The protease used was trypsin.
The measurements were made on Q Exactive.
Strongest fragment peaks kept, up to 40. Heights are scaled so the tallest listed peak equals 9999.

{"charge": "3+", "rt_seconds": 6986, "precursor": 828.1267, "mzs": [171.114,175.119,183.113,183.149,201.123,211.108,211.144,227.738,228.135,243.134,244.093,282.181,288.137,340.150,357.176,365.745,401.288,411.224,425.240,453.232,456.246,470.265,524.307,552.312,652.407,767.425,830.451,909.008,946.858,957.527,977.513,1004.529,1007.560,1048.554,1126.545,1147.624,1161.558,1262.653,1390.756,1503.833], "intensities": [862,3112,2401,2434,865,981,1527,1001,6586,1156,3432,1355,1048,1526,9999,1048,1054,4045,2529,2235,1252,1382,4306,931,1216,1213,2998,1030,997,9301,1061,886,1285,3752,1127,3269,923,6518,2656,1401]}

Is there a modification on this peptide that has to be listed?
No, there is none to report.

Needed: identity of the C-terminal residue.
Arginine, symbol R.

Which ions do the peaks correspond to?
y_1 175.12; y_3 401.29; y_7 830.45; y_8 977.51; y_9 1048.55; y_10 1147.62; y_11 1262.65; y_12 1390.76; y_13 1503.83; y_16(2+) 909.01; y_17(2+) 957.53; b_2 228.14; b_3 357.18; b_4 470.27; b_2-NH3 211.11; b_3-NH3 340.15; b_4-NH3 453.23; internal VA 171.11; internal PL-CO 183.15; internal PL 211.14; internal EL 243.13; internal NE 244.09; internal PLA 282.18; internal PLAE 411.22; internal NELV 456.25; internal PLAEL 524.31; internal PLAELK 652.41

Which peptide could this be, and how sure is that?
LNELVPLAELKDVAFGAWDIIR [99%]

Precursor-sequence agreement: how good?
The computed m/z is 828.1283; the error is therefore -2.0 ppm.